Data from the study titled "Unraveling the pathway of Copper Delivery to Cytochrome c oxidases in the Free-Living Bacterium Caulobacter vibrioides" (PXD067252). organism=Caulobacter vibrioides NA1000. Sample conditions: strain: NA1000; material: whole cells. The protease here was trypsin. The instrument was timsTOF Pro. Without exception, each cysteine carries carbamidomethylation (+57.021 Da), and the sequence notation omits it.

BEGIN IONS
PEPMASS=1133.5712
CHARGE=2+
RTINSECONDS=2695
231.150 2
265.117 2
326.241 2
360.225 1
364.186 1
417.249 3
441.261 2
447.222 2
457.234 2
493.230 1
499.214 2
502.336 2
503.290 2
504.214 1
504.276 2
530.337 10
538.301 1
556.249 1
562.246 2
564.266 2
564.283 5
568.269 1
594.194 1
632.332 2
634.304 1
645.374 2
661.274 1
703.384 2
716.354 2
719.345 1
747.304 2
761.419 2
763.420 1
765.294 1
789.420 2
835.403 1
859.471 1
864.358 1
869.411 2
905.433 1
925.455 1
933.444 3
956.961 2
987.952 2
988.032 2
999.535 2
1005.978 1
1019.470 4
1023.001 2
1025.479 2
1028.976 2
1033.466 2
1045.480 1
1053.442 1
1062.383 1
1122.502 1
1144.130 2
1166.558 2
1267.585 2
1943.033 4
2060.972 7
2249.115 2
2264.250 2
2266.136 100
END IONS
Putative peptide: FGIVLN(deam)GSPLFTGGAGSGESEIR
Posterior probability: 60%
Other possibilities: other (prob. 40%)
Neutral mass: 2265.128 Da
Fragment annotation: 417.25 (b4), 502.34 (a5), 504.28 (y4), 530.34 (b5), 634.30 (y13^2+), 761.42 (a8), 789.42 (b8), 905.43 (y9), 925.46 (y19^2+), 999.54 (b10), 1019.47 (y11), 1023.00 (y21-17^2+), 1267.59 (y13), 2266.14 (p)